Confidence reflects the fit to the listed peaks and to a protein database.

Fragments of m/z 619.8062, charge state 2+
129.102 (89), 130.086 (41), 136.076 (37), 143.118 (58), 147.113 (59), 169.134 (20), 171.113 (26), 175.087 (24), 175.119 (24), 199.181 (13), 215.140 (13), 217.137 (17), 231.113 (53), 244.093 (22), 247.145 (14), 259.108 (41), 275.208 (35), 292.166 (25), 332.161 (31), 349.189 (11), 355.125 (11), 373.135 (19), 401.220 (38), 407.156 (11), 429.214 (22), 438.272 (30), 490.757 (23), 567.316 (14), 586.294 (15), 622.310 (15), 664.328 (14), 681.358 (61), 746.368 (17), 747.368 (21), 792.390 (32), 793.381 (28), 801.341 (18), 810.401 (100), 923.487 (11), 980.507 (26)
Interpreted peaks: [(147.113, "y1 +K"), (275.208, "y2 +K"), (438.272, "y3 +Y"), (567.316, "y4 +E"), (681.358, "y5 +N"), (810.401, "y6 +E"), (923.487, "y7 +L"), (980.507, "y8 +G"), (490.757, "y8^2"), (259.108, "b2 +[-17.0265]-QF"), (429.214, "b4 +GL"), (801.341, "b7 +ENE"), (129.102, "y1-H2O"), (130.086, "y1-NH3"), (664.328, "y5-NH3"), (792.390, "y6-H2O"), (793.381, "y6-NH3"), (231.113, "a2"), (401.220, "a4"), (143.118, "int(GL-CO)"), (171.113, "int(GL)"), (244.093, "int(EN)"), (292.166, "int(YK)"), (355.125, "int(ENE-H2O)"), (373.135, "int(ENE)"), (407.156, "int(NEY)"), (136.076, "Y immonium")]
Possible identities: {"[-17.0265]-QFGLENEYKK": "99%"}
Formula: C57H83N13O18
Precursor mass error: -0.0 ppm
Matched intensity: 80%
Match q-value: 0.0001
Protein's organism: Bombyx mori

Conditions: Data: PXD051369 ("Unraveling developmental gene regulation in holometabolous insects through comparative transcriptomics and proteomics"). The sample analysed here came from Bombyx mori. Recorded for this sample: material: whole animal; time: egg, freshly laid (white); stage: egg. Digest: trypsin. How were the spectra acquired? On Orbitrap Exploris 480, using HCD.